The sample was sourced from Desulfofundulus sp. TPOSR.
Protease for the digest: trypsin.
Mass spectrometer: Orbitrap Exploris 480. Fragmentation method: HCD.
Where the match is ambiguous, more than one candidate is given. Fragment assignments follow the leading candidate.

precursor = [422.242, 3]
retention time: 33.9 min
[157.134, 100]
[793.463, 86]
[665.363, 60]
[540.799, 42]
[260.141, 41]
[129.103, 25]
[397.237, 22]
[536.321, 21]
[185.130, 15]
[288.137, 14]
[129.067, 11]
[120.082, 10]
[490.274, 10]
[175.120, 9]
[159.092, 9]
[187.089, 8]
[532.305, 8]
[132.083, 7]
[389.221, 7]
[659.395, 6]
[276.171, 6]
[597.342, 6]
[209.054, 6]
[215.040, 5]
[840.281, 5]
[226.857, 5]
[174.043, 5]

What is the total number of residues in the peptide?
Number of residues: 10.

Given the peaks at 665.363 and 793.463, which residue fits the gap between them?
The gap is 128.100, which matches lysine (K), residue mass 128.095.

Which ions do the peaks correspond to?
m/z 175.12: y1
m/z 276.17: y2
m/z 536.32: y4
m/z 665.36: y5
m/z 793.46: y6
m/z 397.24: y6(2+)
m/z 490.27: y7(2+)
m/z 540.80: y8(2+)
m/z 597.34: y9(2+)
m/z 185.13: b2
m/z 157.13: a2
m/z 260.14: internal-TW-CO
m/z 288.14: internal-TW
m/z 120.08: imm F
m/z 159.09: imm W

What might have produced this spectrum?
1. AITWKELFTR | 99%

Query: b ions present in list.
b2.

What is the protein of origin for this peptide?
4Fe-4S dicluster domain-containing protein (GFC01_07885, A0A6N7IQ87, Desulfofundulus thermobenzoicus), residues 11 to 20 (not unique: other genes encoding it, 1).